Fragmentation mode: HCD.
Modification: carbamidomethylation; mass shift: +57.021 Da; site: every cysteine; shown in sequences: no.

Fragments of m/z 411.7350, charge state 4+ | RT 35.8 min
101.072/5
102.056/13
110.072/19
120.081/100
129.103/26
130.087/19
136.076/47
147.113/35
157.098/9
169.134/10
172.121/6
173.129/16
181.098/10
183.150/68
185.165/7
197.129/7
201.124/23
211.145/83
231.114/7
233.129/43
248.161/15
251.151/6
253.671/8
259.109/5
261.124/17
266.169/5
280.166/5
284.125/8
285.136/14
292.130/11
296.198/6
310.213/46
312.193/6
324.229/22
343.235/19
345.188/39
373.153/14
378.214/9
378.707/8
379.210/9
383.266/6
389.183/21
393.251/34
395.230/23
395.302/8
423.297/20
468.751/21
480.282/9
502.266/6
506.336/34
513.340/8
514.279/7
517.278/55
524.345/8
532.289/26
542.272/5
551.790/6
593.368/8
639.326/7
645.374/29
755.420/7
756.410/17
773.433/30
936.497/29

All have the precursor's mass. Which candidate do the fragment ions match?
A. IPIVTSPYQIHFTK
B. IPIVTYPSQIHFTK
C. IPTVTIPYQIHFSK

IPIVTSPYQIHFTK, labeled A. Matching the b and y ions to the spectrum gives 14 for A, 10 for B and 4 for C.

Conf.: high
Labelled peaks: 147.113 is y1 +K | 248.161 is y2 +T | 395.230 is y3 +F | 532.289 is y4 +H | 645.374 is y5 +I | 773.433 is y6 +Q | 936.497 is y7 +Y | 468.751 is y7(2+) | 517.278 is y8(2+) +P | 345.188 is y8(3+) | 211.145 is b2 +IP | 324.229 is b3 +I | 423.297 is b4 +V | 524.345 is b5 +T | 129.103 is y1-H2O | 130.087 is y1-NH3 | 514.279 is y4-H2O | 755.420 is y6-H2O | 756.410 is y6-NH3 | 378.214 is y6-H2O(2+) | 378.707 is y6-NH3(2+) | 551.790 is y9-H2O(2+) | 506.336 is b5-H2O | 593.368 is b6-H2O | 183.150 is a2 | 395.302 is a4 | 173.129 is int VT-CO | 201.124 is int VT | 233.129 is int PY-CO | 251.151 is int IH | 261.124 is int PY | 285.136 is int HF | 292.130 is int YQ | 310.213 is int PIV | 379.210 is int QIH | 389.183 is int PYQ | 502.266 is int PYQI | 542.272 is int YQIH | 639.326 is int PYQIH | 101.072 is imm. Q | 110.072 is imm. H | 120.081 is imm. F | 136.076 is imm. Y